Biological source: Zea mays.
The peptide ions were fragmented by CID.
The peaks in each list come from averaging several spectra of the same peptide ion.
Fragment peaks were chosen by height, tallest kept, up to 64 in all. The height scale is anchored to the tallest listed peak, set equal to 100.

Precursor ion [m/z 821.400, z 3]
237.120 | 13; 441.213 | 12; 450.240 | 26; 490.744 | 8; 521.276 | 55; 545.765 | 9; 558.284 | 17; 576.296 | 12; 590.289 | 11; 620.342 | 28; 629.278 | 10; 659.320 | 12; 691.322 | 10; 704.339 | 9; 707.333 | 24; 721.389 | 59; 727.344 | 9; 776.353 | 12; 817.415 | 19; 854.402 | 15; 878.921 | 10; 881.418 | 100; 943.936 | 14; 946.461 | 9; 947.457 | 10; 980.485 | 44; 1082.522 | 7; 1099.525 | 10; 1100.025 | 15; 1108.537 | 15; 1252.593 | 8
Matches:
1) TYPTIMFGGIEGSQVC[Carbamidomethyl]TVAFQR	very high, 99%
Modified residues: carbamidomethylation on C16
Calculated mass: 2461.1770 Da
Cleavages seen: 13 of 21
Residues the ladder does not order: T1-Y2, P3-I5, G8-I10, G12-S13, F20-R22
Assigned peaks: 237.120 (a2+), 441.213 (y7++), 450.240 (y3+), 490.744 (y8++), 521.276 (y4+), 545.765 (y9-H2O++), 558.284 (b5-H2O+), 576.296 (b5+), 590.289 (int PTIMF), 620.342 (y5+), 691.322 (y12++), 707.333 (b6+), 721.389 (y6+), 854.402 (b7+), 881.418 (y7+), 943.936 (y17++), 980.485 (y8+), 1099.525 (y20++), 1100.025 (y20++ M+1), 1108.537 (y9+), 1252.593 (y11+)